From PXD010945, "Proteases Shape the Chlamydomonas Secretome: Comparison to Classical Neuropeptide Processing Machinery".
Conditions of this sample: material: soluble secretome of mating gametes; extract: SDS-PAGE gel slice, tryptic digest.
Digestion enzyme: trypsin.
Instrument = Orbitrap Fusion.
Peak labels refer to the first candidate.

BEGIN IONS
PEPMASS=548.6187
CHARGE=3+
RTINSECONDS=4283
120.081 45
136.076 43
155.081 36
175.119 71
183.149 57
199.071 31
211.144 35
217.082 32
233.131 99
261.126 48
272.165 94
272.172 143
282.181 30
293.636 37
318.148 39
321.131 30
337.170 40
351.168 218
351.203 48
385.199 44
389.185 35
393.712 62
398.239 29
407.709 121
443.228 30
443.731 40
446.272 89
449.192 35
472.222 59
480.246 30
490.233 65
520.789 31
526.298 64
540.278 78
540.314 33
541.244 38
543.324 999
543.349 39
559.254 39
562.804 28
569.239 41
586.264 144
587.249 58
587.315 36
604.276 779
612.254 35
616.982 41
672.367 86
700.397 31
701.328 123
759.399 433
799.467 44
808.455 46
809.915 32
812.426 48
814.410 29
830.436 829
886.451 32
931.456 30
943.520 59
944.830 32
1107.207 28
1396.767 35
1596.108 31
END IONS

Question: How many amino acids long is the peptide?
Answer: 16 residues.

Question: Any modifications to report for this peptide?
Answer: Yes (oxidation on M1).

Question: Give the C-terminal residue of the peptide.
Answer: Residue: arginine (R).

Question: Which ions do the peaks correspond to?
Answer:
ion	m/z
y1 +R	175.119
y4 +GTI	446.272
y5 +P	543.324
y5²⁺	272.165
y6 +E	672.367
y7 +S	759.399
y8 +A	830.436
y9 +L	943.520
y10²⁺ +P	520.789
b2 +M[Oxidation]I	261.126
b3 +G	318.148
b4 +A	389.185
b5 +T	490.233
b6 +N	604.276
b7 +P	701.328
b8 +L	814.410
y5-NH3	526.298
y8-H2O	812.426
b5-H2O	472.222
b6-CH4SO	540.278
b6-H2O	586.264
b6-NH3	587.249
a2	233.131
int(PG)	155.081
int(PL-CO)	183.149
int(SE-H2O)	199.071
int(PL)	211.144
int(SE)	217.082
int(PLA)	282.181

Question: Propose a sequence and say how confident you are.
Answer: M[Oxidation]IGATNPLASEPGTIR (secure, 99%)
Looks chimeric with: QAVVISIDPR (2+), giving y2 272.172, b4 398.239, y5 587.315, y6 700.397, y7 799.467